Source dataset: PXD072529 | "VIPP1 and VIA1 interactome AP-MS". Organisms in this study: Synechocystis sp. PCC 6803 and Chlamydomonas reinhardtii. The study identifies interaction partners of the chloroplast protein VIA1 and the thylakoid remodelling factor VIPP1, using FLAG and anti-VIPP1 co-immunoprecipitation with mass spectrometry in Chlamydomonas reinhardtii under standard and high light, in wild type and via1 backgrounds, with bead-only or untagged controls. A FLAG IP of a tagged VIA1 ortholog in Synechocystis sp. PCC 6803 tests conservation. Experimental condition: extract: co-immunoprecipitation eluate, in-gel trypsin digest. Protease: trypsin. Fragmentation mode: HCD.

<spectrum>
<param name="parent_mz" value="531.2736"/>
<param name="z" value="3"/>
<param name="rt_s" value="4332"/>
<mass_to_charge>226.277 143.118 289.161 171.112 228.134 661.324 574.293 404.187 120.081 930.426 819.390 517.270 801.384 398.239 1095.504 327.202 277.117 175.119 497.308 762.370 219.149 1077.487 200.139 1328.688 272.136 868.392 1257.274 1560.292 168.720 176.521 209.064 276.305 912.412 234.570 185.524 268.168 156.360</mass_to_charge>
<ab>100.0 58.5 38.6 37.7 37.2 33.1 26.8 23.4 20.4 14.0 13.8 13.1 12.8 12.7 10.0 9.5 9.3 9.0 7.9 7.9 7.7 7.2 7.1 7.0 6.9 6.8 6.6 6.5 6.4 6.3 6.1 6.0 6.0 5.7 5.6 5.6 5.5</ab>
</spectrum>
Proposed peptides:
* AVVQVFEGTSGIDNR	99%
Mods: none | Chemical formula: C68H110N20O24 | Theoretical neutral mass: 1590.8002 Da | Matched intensity: 69% | Bonds covered: 11 of 14 | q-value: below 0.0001 | Source protein: Vacuolar proton pump subunit B (CHLRE_02g076350v5, A8IA45) | Position in protein: 78-92 | Order not fixed by the main ion series: A1-V2, V3-Q4, F6-E7
Fragment matches:
  120.081 F immonium
  143.118 a2
  171.112 b2
  175.119 y1
  200.139 int VQ-CO
  228.134 int VQ
  272.136 y2-NH3
  277.117 int FE
  289.161 y2
  327.202 int VVQ
  398.239 b4
  404.187 y3
  497.308 b5
  517.270 y4
  574.293 y5
  661.324 y6
  762.370 y7
  801.384 y8-H2O
  819.390 y8
  930.426 y9-H2O
  1077.487 y10-H2O
  1095.504 y10